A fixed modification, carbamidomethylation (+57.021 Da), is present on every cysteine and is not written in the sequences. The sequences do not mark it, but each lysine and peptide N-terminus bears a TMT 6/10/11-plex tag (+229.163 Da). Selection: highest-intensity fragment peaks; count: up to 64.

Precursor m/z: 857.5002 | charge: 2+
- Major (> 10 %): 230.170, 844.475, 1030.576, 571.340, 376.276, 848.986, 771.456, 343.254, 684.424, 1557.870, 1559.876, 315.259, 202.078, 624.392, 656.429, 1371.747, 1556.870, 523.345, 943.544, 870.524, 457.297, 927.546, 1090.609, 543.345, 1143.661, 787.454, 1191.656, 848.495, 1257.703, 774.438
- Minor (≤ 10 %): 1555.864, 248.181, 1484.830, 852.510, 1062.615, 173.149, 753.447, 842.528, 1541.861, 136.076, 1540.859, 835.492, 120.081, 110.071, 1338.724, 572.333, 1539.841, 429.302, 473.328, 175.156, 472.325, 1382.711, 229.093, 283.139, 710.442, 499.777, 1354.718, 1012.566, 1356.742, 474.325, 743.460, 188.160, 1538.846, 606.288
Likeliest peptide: INNISVGYTFK [99%]
Chemical formula: C74[13C]8H130N16[15N]2O21; Monoisotopic mass: 1712.9867 Da; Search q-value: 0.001; Precursor neutral mass: 1712.986 Da; Residues whose order the peaks leave open: none
What each peak is: Imm-F (120.081), Imm-Y (136.076), NN internal (229.093), cleaved tag (230.170), a1 (315.259), b1 (343.254), y1 (376.276), a2 (429.302), b2 (457.297), y2 (523.345), a3 (543.345), b3 (571.340), y8++ (572.333), y3 (624.392), a4 (656.429), b4 (684.424), a5 (743.460), b5-H2O (753.447), b5 (771.456), y4 (787.454), a6 (842.528), y5 (844.475), parent-H2O++ (848.495), parent-NH3++ (848.986), b6-H2O (852.510), b6 (870.524), b7 (927.546), y6 (943.544), y7-H2O (1012.566), y7 (1030.576), a8 (1062.615), b8 (1090.609), y8 (1143.661), b9 (1191.656), y9 (1257.703), b10 (1338.724), y10-NH3 (1354.718), y10 (1371.747)

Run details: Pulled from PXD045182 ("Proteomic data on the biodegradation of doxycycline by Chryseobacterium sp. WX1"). The sample was sourced from Chryseobacterium sp. P567. The sample: strain: WX1; material: cells; time: 24 h; medium: doxycycline degradation medium. Digestion protease: trypsin. Fragmentation by HCD; spectra measured on Orbitrap Exploris 480.